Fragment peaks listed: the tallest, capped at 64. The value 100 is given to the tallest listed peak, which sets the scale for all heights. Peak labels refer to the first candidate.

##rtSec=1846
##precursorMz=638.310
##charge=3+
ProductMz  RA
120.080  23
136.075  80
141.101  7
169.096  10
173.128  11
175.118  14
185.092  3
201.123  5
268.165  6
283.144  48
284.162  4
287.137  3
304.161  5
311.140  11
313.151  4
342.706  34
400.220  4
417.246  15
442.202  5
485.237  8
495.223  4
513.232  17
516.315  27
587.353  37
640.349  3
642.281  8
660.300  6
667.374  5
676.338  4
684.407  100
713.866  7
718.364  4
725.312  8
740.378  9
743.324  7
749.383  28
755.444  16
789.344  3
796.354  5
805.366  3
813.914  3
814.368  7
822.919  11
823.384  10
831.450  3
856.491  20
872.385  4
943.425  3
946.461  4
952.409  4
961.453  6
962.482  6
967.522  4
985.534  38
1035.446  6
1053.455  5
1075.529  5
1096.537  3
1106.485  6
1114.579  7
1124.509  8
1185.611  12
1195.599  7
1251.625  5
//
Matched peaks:
175.12 → y1
304.16 → y2
417.25 → y3
516.32 → y4
587.35 → y5
684.41 → y6
342.71 → y6^2+
755.44 → y7
856.49 → y8
985.53 → y9
1114.58 → y10
1185.61 → y11
311.14 → b2
287.14 → y2-NH3
400.22 → y3-NH3
667.37 → y6-NH3
967.52 → y9-H2O
283.14 → a2
141.10 → int(AP-CO)
169.10 → int(AP)
268.17 → int(PAV)
120.08 → immonium F
136.08 → immonium Y
Peptide call: YFAGTM(cam)AEETAPAVLER [low, 50%] / (cam)-YFAGTMAEETAPAVLER [very low, 10%] / something else [low, 40%]
The doubt is over which residue is modified.
Neutral mass: 1911.908 Da

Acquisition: Sampled organism(s): Mus musculus. Experimental condition: material: liver; extract: carbamyl-lysine peptide immunoenrichment. The digesting enzyme was trypsin. Instrument = Orbitrap Fusion Lumos; fragmentation = HCD.